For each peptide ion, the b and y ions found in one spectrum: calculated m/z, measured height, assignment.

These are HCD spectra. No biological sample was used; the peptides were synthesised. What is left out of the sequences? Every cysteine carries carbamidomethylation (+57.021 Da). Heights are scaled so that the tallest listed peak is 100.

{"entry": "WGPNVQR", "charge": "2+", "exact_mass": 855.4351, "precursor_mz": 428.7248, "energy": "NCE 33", "data": {"175.119": [43, "y_1"], "244.108": [3, "b_2"], "303.178": [12, "y_2"], "307.174": [14, "y_5^2"], "402.246": [14, "y_3"], "516.289": [24, "y_4"], "554.272": [2, "b_5"], "613.342": [60, "y_5"], "670.363": [100, "y_6"]}}

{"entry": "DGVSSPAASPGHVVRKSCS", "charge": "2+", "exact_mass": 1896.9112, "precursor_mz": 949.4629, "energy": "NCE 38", "data": {"173.056": [10, "b_2"], "266.081": [4, "y_2"], "272.124": [30, "b_3"], "359.156": [10, "b_4"], "446.188": [5, "b_5"], "481.208": [6, "y_4"], "515.267": [2, "y_9^2"], "563.793": [27, "y_10^2"], "607.309": [14, "y_11^2"], "614.278": [3, "b_7"], "637.309": [14, "y_5"], "642.828": [7, "y_12^2"], "678.346": [6, "y_13^2"], "709.363": [2, "b_15^2"], "726.872": [30, "y_14^2"], "736.377": [19, "y_6"], "770.388": [8, "y_15^2"], "813.904": [4, "y_16^2"], "835.445": [20, "y_7"], "891.949": [3, "y_18^2"], "972.504": [13, "y_8"], "1029.526": [14, "y_9"], "1063.480": [2, "b_12"], "1126.579": [100, "y_10"], "1213.611": [41, "y_11"], "1284.648": [21, "y_12"], "1355.685": [9, "y_13"], "1452.738": [26, "y_14"], "1539.770": [2, "y_15"]}}

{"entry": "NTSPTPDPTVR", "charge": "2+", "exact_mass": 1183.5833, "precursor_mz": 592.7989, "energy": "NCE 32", "data": {"175.119": [5, "y_1"], "216.098": [79, "b_2"], "303.130": [6, "b_3"], "342.687": [16, "y_6^2"], "393.211": [6, "y_7^2"], "441.738": [12, "y_8^2"], "472.288": [100, "y_4"], "485.254": [7, "y_9^2"], "535.777": [2, "y_10^2"], "587.315": [4, "y_5"], "684.367": [57, "y_6"], "785.415": [11, "y_7"], "882.468": [95, "y_8"], "969.500": [28, "y_9"]}}

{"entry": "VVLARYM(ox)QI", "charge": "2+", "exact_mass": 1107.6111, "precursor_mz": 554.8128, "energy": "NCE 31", "data": {"132.102": [4, "y_1"], "199.144": [58, "b_2"], "260.160": [4, "y_2"], "312.228": [6, "b_3"], "407.196": [2, "y_3"], "455.744": [4, "y_7^2"], "505.279": [1, "y_8^2"], "539.366": [6, "b_5"], "702.430": [3, "b_6"], "726.360": [6, "y_5"], "797.397": [29, "y_6"], "849.465": [10, "b_7"], "910.482": [100, "y_7"], "977.524": [5, "b_8"], "1009.550": [9, "y_8"]}}

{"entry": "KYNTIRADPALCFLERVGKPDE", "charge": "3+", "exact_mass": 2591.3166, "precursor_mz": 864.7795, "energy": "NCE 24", "data": {"360.140": [100, "y_3"], "481.756": [20, "b_8^2"], "815.917": [60, "y_14^2"], "962.505": [40, "b_8"], "1117.099": [100, "b_19^2"]}}

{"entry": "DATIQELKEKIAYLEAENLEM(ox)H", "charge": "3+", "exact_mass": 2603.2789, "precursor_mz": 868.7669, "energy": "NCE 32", "data": {"156.077": [94, "y_1"], "187.071": [30, "b_2"], "288.119": [100, "b_3"], "303.112": [35, "y_2"], "401.203": [18, "b_4"], "432.155": [19, "y_3"], "529.262": [6, "b_5"], "545.239": [10, "y_4"], "635.356": [12, "b_11^2"], "658.304": [17, "b_6"], "659.282": [26, "y_5"], "670.875": [15, "b_12^2"], "771.388": [8, "b_7"], "788.324": [23, "y_6"], "859.361": [35, "y_7"], "873.470": [5, "b_15^2"], "917.456": [10, "y_15^2"], "973.998": [6, "y_16^2"], "988.404": [35, "y_8"], "1028.526": [12, "b_9"], "1030.531": [8, "b_18^2"], "1038.520": [10, "y_17^2"], "1101.488": [20, "y_9"], "1156.621": [5, "b_10"], "1264.551": [11, "y_10"], "1335.589": [7, "y_11"]}}

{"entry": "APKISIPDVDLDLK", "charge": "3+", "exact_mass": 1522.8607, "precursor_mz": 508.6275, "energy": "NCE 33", "data": {"147.113": [25, "y_1"], "169.097": [10, "b_2"], "249.158": [2, "b_5^2"], "260.197": [94, "y_2"], "297.192": [16, "b_3"], "351.705": [1, "y_6^2"], "375.224": [19, "y_3"], "410.276": [22, "b_4"], "411.740": [2, "b_8^2"], "457.745": [100, "y_8^2"], "488.308": [30, "y_4"], "497.308": [69, "b_5"], "603.335": [53, "y_5"], "610.392": [81, "b_6"], "678.393": [1, "y_12^2"], "702.403": [49, "y_6"], "817.430": [63, "y_7"], "822.472": [12, "b_8"], "914.483": [53, "y_8"], "1114.599": [1, "y_10"]}}